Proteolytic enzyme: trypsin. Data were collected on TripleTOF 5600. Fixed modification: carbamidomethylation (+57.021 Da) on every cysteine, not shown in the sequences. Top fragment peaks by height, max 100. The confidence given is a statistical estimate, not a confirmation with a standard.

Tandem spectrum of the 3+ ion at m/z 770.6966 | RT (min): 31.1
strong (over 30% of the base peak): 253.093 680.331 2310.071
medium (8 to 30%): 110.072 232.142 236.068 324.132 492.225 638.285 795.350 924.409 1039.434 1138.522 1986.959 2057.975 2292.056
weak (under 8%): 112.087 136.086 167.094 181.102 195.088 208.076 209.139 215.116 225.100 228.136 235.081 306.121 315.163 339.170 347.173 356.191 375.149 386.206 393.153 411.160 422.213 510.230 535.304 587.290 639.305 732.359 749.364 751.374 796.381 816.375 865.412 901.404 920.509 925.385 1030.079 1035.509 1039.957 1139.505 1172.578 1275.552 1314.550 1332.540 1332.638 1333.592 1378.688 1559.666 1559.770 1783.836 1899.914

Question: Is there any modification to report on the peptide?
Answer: Yes, deamidation on N15.

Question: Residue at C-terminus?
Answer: It is arginine (R).

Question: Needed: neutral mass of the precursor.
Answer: The expression (m/z − 1.00728) × 3 evaluates to 2309.068 Da.

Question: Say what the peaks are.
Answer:
- 232.142: y2 +GR
- 347.173: y3 +D
- 680.331: y6 +GLY
- 795.350: y7 +N(+0.98)
- 924.409: y8 +E
- 1039.434: y9 +D
- 1138.522: y10 +V
- 1275.552: y11 +H
- 1899.914: y17
- 1986.959: y18 +S
- 2057.975: y19 +A
- 253.093: b2 +DH
- 324.132: b3 +A
- 411.160: b4 +S
- 510.230: b5 +V
- 638.285: b6 +Q
- 751.374: b7 +I
- 865.412: b8 +N
- 1035.509: b10 +IG
- 1172.578: b11 +H
- 1039.957: b19^2
- 215.116: y2-NH3
- 1314.550: y12-H2O
- 235.081: b2-H2O
- 306.121: b3-H2O
- 393.153: b4-H2O
- 492.225: b5-H2O
- 749.364: b14-H2O^2
- 1783.836: b17-NH3
- 225.100: a2
- 2310.071: precursor
- 195.088: int GH
- 228.136: int VQ
- 315.163: int SVQ
- 356.191: int QIN
- 422.213: int NIGH
- 110.072: imm H
- 112.087: imm R-NH3

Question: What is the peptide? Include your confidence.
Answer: DHASVQINIGHVDEN(+0.98)GLYDGR
How sure: very high, 99%
Other contenders: none in contention

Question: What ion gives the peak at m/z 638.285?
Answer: m/z 638.285, ion b6, the first 6 residues (DHASVQ), charge 1+.

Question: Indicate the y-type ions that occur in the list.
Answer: y2, y3, y6, y7, y8, y9, y10, y11, y17, y18 and y19.